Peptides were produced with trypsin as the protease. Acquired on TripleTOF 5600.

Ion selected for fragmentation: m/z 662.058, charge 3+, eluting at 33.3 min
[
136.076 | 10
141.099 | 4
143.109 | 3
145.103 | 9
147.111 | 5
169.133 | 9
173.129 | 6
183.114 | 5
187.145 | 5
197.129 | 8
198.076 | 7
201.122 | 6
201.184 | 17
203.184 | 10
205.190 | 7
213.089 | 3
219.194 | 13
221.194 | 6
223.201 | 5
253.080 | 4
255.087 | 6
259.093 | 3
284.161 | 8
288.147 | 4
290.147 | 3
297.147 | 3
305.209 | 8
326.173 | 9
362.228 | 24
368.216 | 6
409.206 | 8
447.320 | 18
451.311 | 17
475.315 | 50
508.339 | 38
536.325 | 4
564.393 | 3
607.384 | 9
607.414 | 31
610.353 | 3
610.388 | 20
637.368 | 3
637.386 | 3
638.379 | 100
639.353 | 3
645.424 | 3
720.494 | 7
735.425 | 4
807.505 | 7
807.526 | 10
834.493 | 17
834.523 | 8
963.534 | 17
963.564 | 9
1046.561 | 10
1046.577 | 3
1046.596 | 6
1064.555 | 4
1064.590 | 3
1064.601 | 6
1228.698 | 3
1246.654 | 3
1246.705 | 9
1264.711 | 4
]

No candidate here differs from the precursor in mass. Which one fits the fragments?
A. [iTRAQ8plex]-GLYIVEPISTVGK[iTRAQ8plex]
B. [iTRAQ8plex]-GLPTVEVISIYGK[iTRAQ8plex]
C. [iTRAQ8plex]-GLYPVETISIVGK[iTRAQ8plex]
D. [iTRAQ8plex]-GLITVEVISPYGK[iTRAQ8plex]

[iTRAQ8plex]-GLYPVETISIVGK[iTRAQ8plex], candidate C. Matched b and y ion counts: 6 for A, 4 for B, 13 for C and 4 for D.

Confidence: 0.99
Explained peaks: 451.31 -> y1 +K[iTRAQ8plex] | 508.34 -> y2 +G | 607.41 -> y3 +V | 720.49 -> y4 +I | 807.53 -> y5 +S | 362.23 -> b1 +[iTRAQ8plex]-G | 475.32 -> b2 +L | 638.38 -> b3 +Y | 735.43 -> b4 +P | 834.49 -> b5 +V | 963.53 -> b6 +E | 1064.59 -> b7 +T | 1264.71 -> b9 +IS | 1046.58 -> b7-18 | 1246.71 -> b9-18 | 447.32 -> a2 | 610.39 -> a3 | 169.13 -> internal PV-28 | 173.13 -> internal IS-28 | 183.11 -> internal IS-18 | 197.13 -> internal PV | 201.12 -> internal IS | 136.08 -> immonium Y | 305.21 -> tag ion